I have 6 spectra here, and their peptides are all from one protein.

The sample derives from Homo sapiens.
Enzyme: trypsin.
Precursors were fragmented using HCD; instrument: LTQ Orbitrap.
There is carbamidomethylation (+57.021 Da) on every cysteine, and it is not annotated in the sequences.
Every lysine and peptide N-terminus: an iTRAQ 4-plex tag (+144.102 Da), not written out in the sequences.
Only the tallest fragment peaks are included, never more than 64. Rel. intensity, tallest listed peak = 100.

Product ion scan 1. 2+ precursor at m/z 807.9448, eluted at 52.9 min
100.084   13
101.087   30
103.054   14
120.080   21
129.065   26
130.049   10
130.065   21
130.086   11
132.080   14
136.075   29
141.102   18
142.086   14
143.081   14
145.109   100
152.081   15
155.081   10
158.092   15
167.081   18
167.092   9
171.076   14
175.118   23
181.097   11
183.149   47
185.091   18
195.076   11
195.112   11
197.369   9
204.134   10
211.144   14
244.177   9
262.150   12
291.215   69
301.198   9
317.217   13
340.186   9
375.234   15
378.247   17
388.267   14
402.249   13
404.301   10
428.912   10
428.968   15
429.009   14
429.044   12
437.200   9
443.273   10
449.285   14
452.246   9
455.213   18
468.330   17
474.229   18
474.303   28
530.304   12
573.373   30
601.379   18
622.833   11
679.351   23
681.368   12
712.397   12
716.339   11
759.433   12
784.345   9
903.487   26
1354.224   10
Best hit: IPIEDGSGEVVLSR [very strong, 99%]
Assignments: y1 +R (175.118), y2 +S (262.150), y3 +L (375.234), y4 +V (474.303), y5 +V (573.373), y7 +GE (759.433), y9 +GS (903.487), y9^2+ (452.246), y13^2+ (679.351), b3 +IPI (468.330), b5 +ED (712.397), y1-NH3 (158.092), whole tag (145.109)

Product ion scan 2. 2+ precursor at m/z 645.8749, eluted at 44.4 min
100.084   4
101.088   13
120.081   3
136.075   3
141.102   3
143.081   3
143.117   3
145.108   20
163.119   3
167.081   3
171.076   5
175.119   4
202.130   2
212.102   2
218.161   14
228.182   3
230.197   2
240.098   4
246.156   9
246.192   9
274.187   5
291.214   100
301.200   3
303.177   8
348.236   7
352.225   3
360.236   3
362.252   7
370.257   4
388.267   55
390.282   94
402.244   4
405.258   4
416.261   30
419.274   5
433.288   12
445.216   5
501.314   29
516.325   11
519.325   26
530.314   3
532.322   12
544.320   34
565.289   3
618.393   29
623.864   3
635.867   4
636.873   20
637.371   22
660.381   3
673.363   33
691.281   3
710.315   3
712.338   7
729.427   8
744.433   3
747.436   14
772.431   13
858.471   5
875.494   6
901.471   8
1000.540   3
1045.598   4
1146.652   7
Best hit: TGLQEVEVK [very strong, 99%]
Assignments: y1 +K (291.214), y2 +V (390.282), y3 +E (519.325), y4 +V (618.393), y5 +E (747.436), y6 +Q (875.494), y8 +GL (1045.598), b1 +T (246.156), b2 +G (303.177), b3 +L (416.261), b4 +Q (544.320), b5 +E (673.363), b6 +V (772.431), b7 +E (901.471), b8 +V (1000.540), y1-NH3 (274.187), y3-H2O (501.314), y5-H2O (729.427), y6-NH3 (858.471), a1 (218.161), a3 (388.267), a4 (516.325), a6 (744.433), parent-H2O^2+ (636.873), whole tag (145.108), parent-H2O^2+ 13C (637.371)

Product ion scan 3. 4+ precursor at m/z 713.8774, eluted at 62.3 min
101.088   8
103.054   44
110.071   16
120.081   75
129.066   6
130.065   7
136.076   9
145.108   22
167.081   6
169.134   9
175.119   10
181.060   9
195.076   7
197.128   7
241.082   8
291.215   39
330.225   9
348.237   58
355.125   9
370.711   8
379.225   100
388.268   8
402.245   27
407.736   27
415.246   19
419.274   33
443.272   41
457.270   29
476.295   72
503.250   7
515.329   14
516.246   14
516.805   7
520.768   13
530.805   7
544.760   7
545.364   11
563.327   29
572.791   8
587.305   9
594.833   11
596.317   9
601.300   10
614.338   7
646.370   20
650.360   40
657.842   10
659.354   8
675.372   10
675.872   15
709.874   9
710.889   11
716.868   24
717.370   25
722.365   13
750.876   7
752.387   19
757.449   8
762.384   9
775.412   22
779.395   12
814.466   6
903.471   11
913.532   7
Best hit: QKPDGVFQEDAPVIHQEMIGGLR [very strong, 99%]
Assignments: y1 +R (175.119), y4 +GGL (402.245), y5 +I (515.329), y6 +M (646.370), y7 +E (775.412), y8 +Q (903.471), y9^2+ +H (520.768), y12^2+ +PVI (675.372), y13^2+ +A (710.889), b2 +QK (545.364), b4 +PD (757.449), b4^2+ (379.225), b5 +G (814.466), b5^2+ (407.736), b6 +V (913.532), b6^2+ (457.270), b7^2+ +F (530.805), b8^2+ +Q (594.833), b9^2+ +E (659.354), b10^2+ +D (716.868), b11^2+ +A (752.387), b4-NH3^2+ (370.711), internal-PV-CO (169.134), internal-PV (197.128), internal-PDGVF (516.246), Imm-H (110.071), Imm-F (120.081), whole tag (145.108), y12^2+ 13C (675.872), b10^2+ 13C (717.370)

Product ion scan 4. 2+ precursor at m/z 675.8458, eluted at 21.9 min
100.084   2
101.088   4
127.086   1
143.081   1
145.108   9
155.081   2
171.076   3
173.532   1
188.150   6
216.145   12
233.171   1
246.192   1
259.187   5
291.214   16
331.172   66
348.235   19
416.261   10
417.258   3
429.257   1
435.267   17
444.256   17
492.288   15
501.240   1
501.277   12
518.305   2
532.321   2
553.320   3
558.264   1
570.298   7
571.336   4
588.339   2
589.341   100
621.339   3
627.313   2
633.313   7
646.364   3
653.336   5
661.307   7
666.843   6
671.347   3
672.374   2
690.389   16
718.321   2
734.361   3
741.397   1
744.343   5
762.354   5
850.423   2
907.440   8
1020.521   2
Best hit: ADIGCTPGSGK [very strong, 99%]
Assignments: y1 +K (291.214), y2 +G (348.235), y3 +S (435.267), y4 +G (492.288), y5 +P (589.341), y6 +T (690.389), y7 +C (850.423), y8 +G (907.440), y9 +I (1020.521), b1 +A (216.145), b2 +D (331.172), b3 +I (444.256), b4 +G (501.277), b5 +C (661.307), b6 +T (762.354), y3-H2O (417.258), y6-H2O (672.374), b6-H2O (744.343), a1 (188.150), a3 (416.261), a5 (633.313), a6 (734.361), parent-H2O^2+ (666.843), internal-PG-CO (127.086), internal-PG (155.081), whole tag (145.108)

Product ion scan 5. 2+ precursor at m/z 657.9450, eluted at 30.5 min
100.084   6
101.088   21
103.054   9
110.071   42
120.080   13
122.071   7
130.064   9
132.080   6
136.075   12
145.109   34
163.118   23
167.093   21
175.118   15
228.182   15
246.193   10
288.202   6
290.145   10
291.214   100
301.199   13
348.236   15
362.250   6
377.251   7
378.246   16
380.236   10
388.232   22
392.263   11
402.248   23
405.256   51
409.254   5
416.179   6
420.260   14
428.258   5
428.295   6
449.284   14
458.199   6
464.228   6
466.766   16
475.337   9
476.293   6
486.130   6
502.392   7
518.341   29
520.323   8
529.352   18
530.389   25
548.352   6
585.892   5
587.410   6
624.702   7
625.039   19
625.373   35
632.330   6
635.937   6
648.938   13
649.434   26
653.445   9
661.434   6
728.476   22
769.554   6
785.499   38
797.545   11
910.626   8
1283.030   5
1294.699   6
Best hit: LKGPLLNK [very strong, 99%]
Assignments: y1 +K (291.214), y2 +N (405.256), y3 +L (518.341), y5 +PL (728.476), y6 +G (785.499), y7^2+ +K (529.352), b2 +LK (530.389), b3 +G (587.410), b5 +PL (797.545), b6 +L (910.626), y2-NH3 (388.232), a2 (502.392), a5 (769.554), parent-H2O^2+ (648.938), parent-NH3^2+ (649.434), whole tag (145.109)

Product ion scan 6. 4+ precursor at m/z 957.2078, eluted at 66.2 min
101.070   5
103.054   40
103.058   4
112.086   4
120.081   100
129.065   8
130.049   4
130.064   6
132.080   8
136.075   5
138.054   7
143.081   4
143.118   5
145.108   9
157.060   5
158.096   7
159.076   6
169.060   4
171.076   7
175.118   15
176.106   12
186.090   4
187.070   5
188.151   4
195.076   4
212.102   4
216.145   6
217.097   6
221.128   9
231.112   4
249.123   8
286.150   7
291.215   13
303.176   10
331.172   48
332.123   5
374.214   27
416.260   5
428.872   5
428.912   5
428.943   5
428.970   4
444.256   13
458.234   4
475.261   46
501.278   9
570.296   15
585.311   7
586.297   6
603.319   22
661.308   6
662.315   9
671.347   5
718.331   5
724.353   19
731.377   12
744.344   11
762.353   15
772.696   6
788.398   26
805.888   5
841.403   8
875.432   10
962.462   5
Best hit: ADIGCTPGSGKDYAGVFSDAGLTFTSSSGQQTAQR [very strong, 99%]
Assignments: y1 +R (175.118), y2 +Q (303.176), y3 +A (374.214), y4 +T (475.261), y5 +Q (603.319), y6 +Q (731.377), y7 +G (788.398), y8 +S (875.432), y9 +S (962.462), b1 +A (216.145), b2 +D (331.172), b3 +I (444.256), b4 +G (501.278), b5 +C (661.308), b6 +T (762.353), b12^2+ (724.353), b13^2+ +Y (805.888), b14^2+ +A (841.403), y2-NH3 (286.150), y4-NH3 (458.234), y5-H2O (585.311), y5-NH3 (586.297), b6-H2O (744.344), a1 (188.151), a3 (416.260), internal-AG (129.065), internal-DA-CO (159.076), internal-DA (187.070), internal-TF-CO (221.128), internal-TF-H2O (231.112), internal-TF (249.123), Imm-Q (101.070), Imm-R-NH3 (112.086), Imm-F (120.081), Imm-Y (136.075), whole tag (145.108)

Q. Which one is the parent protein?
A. Complement C3 (C3, P01024).